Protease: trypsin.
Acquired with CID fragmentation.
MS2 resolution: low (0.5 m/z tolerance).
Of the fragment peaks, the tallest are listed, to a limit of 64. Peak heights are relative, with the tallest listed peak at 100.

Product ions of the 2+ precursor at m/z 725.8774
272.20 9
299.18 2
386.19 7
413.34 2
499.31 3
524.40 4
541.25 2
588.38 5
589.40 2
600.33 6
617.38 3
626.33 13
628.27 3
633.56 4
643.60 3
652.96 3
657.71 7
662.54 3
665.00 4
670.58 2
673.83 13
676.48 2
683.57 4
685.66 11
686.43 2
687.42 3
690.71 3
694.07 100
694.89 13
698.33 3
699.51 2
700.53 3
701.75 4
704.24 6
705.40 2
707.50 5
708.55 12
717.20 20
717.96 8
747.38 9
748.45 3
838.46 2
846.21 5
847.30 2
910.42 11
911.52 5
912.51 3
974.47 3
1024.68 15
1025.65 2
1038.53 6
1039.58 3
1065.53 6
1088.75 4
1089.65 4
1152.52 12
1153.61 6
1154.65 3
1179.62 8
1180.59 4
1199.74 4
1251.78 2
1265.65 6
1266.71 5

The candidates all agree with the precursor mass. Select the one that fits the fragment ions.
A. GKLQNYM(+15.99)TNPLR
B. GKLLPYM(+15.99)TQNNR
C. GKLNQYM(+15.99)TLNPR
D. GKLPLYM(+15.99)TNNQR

Answer: C (GKLNQYM(+15.99)TLNPR). Matched b and y fragment ions: 11 for A, 6 for B, 16 for C and 4 for D.

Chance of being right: 0.99
Fragment matches:
m/z 272.20: y2
m/z 386.19: y3
m/z 499.31: y4
m/z 600.33: y5
m/z 747.38: y6
m/z 910.42: y7
m/z 1038.53: y8
m/z 1152.52: y9
m/z 1265.65: y10
m/z 299.18: b3
m/z 413.34: b4
m/z 541.25: b5
m/z 1065.53: b9
m/z 1179.62: b10
m/z 687.42: b6-NH3
m/z 717.20: prec-H2O++
m/z 748.45: y6 isotope
m/z 911.52: y7 isotope
m/z 1039.58: y8 isotope
m/z 1153.61: y9 isotope
m/z 1180.59: b10 isotope
m/z 1266.71: y10 isotope